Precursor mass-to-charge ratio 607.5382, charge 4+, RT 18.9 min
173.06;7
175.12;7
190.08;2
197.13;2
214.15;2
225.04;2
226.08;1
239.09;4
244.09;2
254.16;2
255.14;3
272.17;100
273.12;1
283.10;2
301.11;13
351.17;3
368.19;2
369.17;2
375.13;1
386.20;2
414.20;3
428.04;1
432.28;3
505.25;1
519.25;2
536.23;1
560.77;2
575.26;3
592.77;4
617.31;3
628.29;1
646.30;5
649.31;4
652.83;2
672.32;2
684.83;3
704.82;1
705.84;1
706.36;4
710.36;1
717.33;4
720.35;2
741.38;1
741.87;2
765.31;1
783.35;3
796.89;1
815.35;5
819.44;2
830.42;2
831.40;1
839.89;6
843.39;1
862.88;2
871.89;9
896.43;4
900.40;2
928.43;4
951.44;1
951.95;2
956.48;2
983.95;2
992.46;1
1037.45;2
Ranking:
- GDQIITGYRDHGHM(+15.99)LAAGMDPR: 0.99
Formula: C101H159N33O33S2; Calculated monoisotopic mass: 2426.1219 Da; Explained intensity: 66%; Protein match: Pyruvate dehydrogenase E1 component subunit alpha (pdhA, A0A0H3C8U6); Protein positions: 78-99; Precursor neutral mass: 2426.124 Da
Peak annotations: 173.06 -> b2, 175.12 -> y1, 244.09 -> int. DQ, 254.16 -> y2-H2O, 255.14 -> y2-NH3, 272.17 -> y2, 273.12 -> a3, 283.10 -> b3-H2O, 301.11 -> b3, 375.13 -> int. AGMD, 386.20 -> a4, 414.20 -> b4, 575.26 -> y5, 628.29 -> y6-H2O, 646.30 -> y6, 717.33 -> y7, 830.42 -> y8, 839.89 -> y15-CH4SO++, 862.88 -> y15-H2O++, 871.89 -> y15++, 900.40 -> y16++

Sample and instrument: Sample origin: Caulobacter vibrioides NA1000. Conditions of this sample: strain: NA1000; material: cells; genotype: wild type; time: exponential phase; medium: PYE; extract: SCX fraction, IMAC phosphopeptide enrichment. The protein sample was treated with trypsin for digestion. Setup: Q Exactive, HCD.